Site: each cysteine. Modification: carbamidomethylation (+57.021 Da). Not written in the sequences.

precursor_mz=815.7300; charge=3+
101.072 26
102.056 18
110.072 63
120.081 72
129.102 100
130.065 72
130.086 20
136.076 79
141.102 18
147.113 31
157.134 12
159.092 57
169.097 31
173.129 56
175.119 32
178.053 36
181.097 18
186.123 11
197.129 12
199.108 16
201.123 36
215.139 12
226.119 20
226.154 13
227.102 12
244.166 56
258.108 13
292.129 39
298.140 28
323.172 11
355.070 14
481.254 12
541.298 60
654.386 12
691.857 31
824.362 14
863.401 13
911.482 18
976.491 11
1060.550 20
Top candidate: TVYQYQYTNWSVEQLPAEPK at M+1 (80%)
Observed mass: 2444.168 Da (M+1 peak)
Fragment matches:
101.072 26 Imm-Q
102.056 18 Imm-E
110.072 63 ?
120.081 72 ?
129.102 100 y1-H2O
130.065 72 ?
130.086 20 y1-NH3
136.076 79 Imm-Y
141.102 18 ?
147.113 31 y1
157.134 12 ?
159.092 57 Imm-W
169.097 31 ?
173.129 56 a2
175.119 32 ?
178.053 36 ?
181.097 18 ?
186.123 11 ?
197.129 12 ?
199.108 16 ?
201.123 36 b2
215.139 12 ?
226.119 20 ?
226.154 13 y2-H2O
227.102 12 ?
244.166 56 y2
258.108 13 ?
292.129 39 ?
298.140 28 internal-PAE
323.172 11 ?
355.070 14 ?
481.254 12 ?
541.298 60 y5
654.386 12 y6
691.857 31 ?
824.362 14 ?
863.401 13 ?
911.482 18 y8
976.491 11 ?
1060.550 20 ?

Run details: Sample: Homo sapiens. Cytoplasmic protein fraction of PBMCs, tryptic digest, shotgun LC-MS/MS on a Q Exactive. The sample: material: peripheral blood mononuclear cells; treatment: inflammatory stimulation plus dexamethasone; extract: cytoplasmic proteins. The proteins were cleaved with trypsin. Fragmented by HCD.